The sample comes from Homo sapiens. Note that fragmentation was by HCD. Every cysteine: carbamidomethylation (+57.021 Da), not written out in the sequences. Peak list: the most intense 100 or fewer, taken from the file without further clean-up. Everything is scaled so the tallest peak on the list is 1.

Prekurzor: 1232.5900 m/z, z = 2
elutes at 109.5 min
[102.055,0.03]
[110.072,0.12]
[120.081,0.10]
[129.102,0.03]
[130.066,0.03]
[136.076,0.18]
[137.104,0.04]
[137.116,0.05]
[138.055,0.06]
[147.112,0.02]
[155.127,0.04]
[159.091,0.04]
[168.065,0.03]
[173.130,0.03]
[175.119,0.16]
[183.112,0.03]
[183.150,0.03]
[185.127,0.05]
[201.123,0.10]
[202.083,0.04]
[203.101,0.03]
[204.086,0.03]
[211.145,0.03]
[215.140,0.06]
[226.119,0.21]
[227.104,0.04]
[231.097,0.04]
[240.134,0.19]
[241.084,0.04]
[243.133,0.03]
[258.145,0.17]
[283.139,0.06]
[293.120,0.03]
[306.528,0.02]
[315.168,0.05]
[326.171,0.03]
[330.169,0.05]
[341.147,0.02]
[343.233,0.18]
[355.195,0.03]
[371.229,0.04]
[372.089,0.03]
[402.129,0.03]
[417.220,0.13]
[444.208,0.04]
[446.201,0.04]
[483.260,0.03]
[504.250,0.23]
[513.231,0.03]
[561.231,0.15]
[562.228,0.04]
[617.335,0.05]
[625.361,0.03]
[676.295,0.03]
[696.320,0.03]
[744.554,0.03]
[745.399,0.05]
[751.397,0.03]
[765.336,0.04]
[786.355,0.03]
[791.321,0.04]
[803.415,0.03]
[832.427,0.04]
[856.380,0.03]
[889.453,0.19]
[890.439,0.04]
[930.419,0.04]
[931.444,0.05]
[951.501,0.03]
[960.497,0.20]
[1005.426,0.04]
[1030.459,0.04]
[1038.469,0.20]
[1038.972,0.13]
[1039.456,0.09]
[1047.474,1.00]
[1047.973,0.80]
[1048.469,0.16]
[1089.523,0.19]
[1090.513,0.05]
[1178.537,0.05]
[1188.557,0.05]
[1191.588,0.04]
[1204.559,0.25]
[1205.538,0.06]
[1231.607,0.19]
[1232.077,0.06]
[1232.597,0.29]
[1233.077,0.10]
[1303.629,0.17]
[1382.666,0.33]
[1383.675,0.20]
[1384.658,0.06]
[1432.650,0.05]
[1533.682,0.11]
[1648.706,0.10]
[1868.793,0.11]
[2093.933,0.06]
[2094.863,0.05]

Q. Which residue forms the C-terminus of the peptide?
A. Arginine, symbol R.

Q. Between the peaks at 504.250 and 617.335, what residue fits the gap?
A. The interval measures 113.085 and matches leucine or isoleucine (L/I), residue mass 113.084.

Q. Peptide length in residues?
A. Number of residues: 24.

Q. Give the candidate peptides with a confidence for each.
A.
1. ISGLPQGYDTEVDEAGSQLSGGQR (99%)

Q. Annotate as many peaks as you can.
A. 175.119 y(1), 417.220 y(4), 504.250 y(5), 617.335 y(6), 745.399 y(7), 832.427 y(8), 889.453 y(9), 960.497 y(10), 1089.523 y(11), 1204.559 y(12), 1303.629 y(13), 1432.650 y(14), 1868.793 y(18), 2093.933 y(20), 1047.474 y(20)²⁺, 201.123 b(2), 258.145 b(3), 371.229 b(4), 931.444 b(9), 1038.469 y(20)-H2O²⁺, 183.112 b(2)-H2O, 240.134 b(3)-H2O, 173.130 a(2), 343.233 a(4), 183.150 int(LP-CO), 202.083 int(SGG), 203.101 int(TE-CO), 211.145 int(LP), 226.119 int(PQ), 231.097 int(TE), 283.139 int(PQG), 315.168 int(LSGG), 330.169 int(TEV), 355.195 int(SGLP), 446.201 int(PQGY), 561.231 int(PQGYD), 102.055 imm. E, 136.076 imm. Y, 1038.972 y(20)-H2O²⁺ iso1, 1047.973 y(20)²⁺ iso1, 1048.469 y(20)²⁺ iso2

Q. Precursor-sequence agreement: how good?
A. Since the calculated m/z is 1232.5830, the error works out to +5.7 ppm.

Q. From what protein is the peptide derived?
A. Antigen peptide transporter 1 (TAP1, Q03518), residues 625 to 648.